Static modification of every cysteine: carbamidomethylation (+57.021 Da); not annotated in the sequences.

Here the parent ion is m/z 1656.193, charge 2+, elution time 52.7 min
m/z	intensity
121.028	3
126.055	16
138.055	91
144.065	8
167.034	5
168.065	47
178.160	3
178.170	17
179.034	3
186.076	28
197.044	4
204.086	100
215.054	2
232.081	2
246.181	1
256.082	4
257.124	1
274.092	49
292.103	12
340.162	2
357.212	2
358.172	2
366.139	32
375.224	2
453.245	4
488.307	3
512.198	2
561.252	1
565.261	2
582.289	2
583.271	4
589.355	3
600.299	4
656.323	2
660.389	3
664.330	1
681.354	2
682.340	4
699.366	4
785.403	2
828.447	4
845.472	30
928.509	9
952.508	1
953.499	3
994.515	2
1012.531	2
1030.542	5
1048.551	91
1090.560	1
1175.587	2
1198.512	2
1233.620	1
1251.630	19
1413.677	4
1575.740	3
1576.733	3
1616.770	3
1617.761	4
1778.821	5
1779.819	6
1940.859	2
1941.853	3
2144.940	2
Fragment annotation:
* 138.055 = oxonium HexNAc fragment
* 144.065 = oxonium HexNAc fragment
* 168.065 = oxonium HexNAc-2H2O
* 186.076 = oxonium HexNAc-H2O
* 204.086 = oxonium HexNAc
* 246.181 = y2
* 257.124 = b3
* 274.092 = oxonium NeuAc-H2O
* 292.103 = oxonium NeuAc
* 340.162 = b4-H2O
* 357.212 = y3-H2O
* 358.172 = b4
* 366.139 = oxonium HexHexNAc
* 375.224 = y3
* 453.245 = b5-H2O
* 488.307 = y4
* 512.198 = oxonium HexHexNAcFuc
* 582.289 = b6-H2O
* 583.271 = b6-NH3
* 589.355 = y5
* 600.299 = b6
* 660.389 = y6
* 681.354 = b7-H2O
* 682.340 = b7-NH3
* 699.366 = b7
* 845.472 = Y0
* 1048.551 = Y1
* 1251.630 = Y2
* 1413.677 = Y3
* 1575.740 = Y4
* 1576.733 = Y4 iso1
Candidates, best first:
1) AN[+2465.8937]ATIEVK (90%)
Mods: an N-glycan of composition HexNAc6Hex5Fuc1NeuAc1 on N2; Molecular formula: C131H219N17O80; Calculated monoisotopic mass: 3310.3591 Da; Intensity explained: 82%; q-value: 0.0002; Measured neutral mass: 3310.371 Da

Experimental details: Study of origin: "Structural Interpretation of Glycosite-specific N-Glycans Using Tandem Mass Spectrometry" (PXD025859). Sample details: organism: Mus musculus; material: brain; treatment: untreated; extract: C18 desalting, MAX then HILIC glycopeptide enrichment. Digestion: trypsin. The fragmentation method was HCD, and the measurements were made on Orbitrap Fusion Lumos.